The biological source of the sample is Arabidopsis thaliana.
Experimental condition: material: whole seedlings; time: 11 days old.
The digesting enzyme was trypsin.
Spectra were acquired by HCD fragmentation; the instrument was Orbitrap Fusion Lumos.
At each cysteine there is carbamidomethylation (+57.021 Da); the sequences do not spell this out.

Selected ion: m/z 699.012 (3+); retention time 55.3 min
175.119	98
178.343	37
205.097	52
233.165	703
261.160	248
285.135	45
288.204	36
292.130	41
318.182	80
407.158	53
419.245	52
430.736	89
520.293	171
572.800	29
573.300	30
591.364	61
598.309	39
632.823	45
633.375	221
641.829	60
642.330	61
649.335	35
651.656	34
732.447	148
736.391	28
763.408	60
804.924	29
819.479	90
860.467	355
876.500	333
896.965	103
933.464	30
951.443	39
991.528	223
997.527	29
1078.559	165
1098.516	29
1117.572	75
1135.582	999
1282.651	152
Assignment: (carb)-VCPSHVLDFHPGDAFVVR
Confidence in the match: highly likely
Other candidates: n/a
Modified residues: carbamylation on the N-terminus
Monoisotopic mass: 2094.0105 Da
Bond coverage: 10 of 17
Neutral mass: 2094.014 Da
Residues whose order the peaks leave open: P3-S4, V6-D8, G12-D13, A14-V17
Matched peaks:
175.119  y1
430.736  y8++
572.800  y10++
573.300  y10++ 13C
591.364  y5
598.309  y16+++
651.656  y17+++
736.391  y13++
763.408  y7
804.924  y14++
860.467  y8
896.965  y16++
951.443  b8
997.527  y9
1098.516  b9